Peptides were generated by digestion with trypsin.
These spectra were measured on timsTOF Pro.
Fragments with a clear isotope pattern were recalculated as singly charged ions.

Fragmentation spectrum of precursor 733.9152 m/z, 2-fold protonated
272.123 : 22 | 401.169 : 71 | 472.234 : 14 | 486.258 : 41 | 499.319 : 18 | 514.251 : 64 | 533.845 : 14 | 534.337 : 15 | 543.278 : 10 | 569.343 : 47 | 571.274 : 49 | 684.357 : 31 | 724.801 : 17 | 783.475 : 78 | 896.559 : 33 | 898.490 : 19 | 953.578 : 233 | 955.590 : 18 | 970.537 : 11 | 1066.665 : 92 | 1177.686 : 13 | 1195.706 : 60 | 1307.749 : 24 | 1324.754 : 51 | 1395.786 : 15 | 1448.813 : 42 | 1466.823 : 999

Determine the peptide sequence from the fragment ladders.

Precursor at m/z 733.9152 and 2+, hence neutral mass 1465.816 Da.

y series, read from the C-terminus, beginning at water plus a proton (19.018):
y(n) 569.343: +550.325 = a stretch of undetermined residues
y(n) 783.475: +214.132 = possibly L/I + T
y(n) 896.559: +113.084 = L/I
y(n) 953.578: +57.019 = G
y(n) 1066.665: +113.087 = L/I
y(n) 1195.706: +129.041 = E
y(n) 1324.754: +129.048 = E
y(n) 1395.786: +71.032 = A
Gap from the last y ion to MH+: 71.04 = A

b series (read from the N-terminus; start 1.007, a proton):
b(n) 272.123: +271.116 = possibly D + R
b(n) 401.169: +129.046 = E
b(n) 514.251: +113.082 = L/I
b(n) 571.274: +57.023 = G
b(n) 684.357: +113.083 = L/I
b(n) 898.490: +214.133 = possibly L/I + T
Delta mass, final b ion to full peptide (MH+ minus water): 550.32 = a stretch of undetermined residues

From these steps alone: AAEELGL[214.133][550.325]. Read L as L or I.

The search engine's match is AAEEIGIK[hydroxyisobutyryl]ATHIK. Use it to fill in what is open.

- K[hydroxyisobutyryl]: calculated 214.132, observed 214.133
- ATHIK: calculated 550.323, observed 550.325
Peptide mass: 1465.814 Da (calculated).

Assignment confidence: 90%
Peak assignments:
b3	272.123
b4	401.169
a5	486.258
b5	514.251
a6	543.278
y5	569.343
b6	571.274
b7	684.357
y6	783.475
y7	896.559
b8	898.490
y8	953.578
y9	1066.665
y10-H2O	1177.686
y10	1195.706
y11	1324.754
y12	1395.786
precursor	1466.823